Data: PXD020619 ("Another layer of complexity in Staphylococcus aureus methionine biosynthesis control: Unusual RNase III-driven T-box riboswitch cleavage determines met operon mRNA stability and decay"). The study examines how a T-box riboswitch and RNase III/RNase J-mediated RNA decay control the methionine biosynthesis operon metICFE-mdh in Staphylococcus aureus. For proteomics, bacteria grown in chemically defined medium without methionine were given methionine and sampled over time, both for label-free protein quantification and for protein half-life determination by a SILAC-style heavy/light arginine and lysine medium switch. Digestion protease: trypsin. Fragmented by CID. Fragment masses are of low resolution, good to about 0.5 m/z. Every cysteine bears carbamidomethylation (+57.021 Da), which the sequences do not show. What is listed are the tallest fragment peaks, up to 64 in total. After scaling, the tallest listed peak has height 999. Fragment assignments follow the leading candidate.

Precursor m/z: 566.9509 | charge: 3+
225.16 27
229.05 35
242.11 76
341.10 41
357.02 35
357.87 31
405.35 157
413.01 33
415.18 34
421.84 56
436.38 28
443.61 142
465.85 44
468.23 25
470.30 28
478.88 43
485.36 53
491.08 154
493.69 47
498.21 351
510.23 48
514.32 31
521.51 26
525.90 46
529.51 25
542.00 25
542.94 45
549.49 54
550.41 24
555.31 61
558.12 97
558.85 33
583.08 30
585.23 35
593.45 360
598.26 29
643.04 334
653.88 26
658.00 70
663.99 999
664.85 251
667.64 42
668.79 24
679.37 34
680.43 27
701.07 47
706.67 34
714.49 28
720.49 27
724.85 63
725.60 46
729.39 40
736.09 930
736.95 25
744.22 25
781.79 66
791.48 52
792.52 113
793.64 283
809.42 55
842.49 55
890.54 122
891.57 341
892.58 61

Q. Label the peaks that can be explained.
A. 809.42 is y7 | 405.35 is y7++ | 593.45 is y10++ | 643.04 is y11++ | 736.09 is y12++ | 491.08 is y12+++ | 793.64 is y13++ | 229.05 is b2 | 415.18 is b3 | 514.32 is b4 | 890.54 is b7

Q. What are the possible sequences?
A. IDWVTKFPEGEYSK
Reliability: near certain, 99%

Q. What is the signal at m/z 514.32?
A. That peak, m/z 514.32, is b4: the first 4 residues (IDWV), charge 1+.